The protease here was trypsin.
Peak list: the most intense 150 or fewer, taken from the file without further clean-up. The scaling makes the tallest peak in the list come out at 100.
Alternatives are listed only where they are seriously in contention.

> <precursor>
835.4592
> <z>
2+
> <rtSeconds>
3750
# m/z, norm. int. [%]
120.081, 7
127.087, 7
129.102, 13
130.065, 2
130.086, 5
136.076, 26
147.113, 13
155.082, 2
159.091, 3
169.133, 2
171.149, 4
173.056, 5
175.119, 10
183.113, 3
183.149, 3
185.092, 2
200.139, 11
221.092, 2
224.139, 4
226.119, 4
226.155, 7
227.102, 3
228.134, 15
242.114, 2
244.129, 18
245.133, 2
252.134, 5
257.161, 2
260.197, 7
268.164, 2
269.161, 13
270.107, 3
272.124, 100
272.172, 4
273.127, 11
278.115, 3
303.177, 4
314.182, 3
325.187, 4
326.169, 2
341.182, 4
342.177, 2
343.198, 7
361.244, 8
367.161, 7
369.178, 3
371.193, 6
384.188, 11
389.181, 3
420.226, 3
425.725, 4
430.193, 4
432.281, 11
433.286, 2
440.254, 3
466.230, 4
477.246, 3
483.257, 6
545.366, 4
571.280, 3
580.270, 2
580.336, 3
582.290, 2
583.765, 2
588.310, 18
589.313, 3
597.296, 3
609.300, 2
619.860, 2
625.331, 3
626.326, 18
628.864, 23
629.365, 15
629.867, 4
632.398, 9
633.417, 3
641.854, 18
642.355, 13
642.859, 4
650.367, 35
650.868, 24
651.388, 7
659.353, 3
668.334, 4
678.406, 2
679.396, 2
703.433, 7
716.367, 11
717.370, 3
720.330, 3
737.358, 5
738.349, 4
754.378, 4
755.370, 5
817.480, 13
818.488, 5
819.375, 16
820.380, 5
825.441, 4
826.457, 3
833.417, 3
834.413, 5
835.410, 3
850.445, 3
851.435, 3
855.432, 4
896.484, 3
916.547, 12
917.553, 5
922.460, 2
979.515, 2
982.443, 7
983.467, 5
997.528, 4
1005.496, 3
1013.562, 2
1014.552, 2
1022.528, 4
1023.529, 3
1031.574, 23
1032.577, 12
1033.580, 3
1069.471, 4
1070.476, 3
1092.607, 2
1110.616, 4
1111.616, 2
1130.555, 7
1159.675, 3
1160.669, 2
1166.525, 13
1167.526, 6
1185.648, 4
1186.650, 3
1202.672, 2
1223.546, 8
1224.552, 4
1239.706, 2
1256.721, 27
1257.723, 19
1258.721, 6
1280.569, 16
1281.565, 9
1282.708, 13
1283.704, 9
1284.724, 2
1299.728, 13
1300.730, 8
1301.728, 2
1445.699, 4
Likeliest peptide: no confident match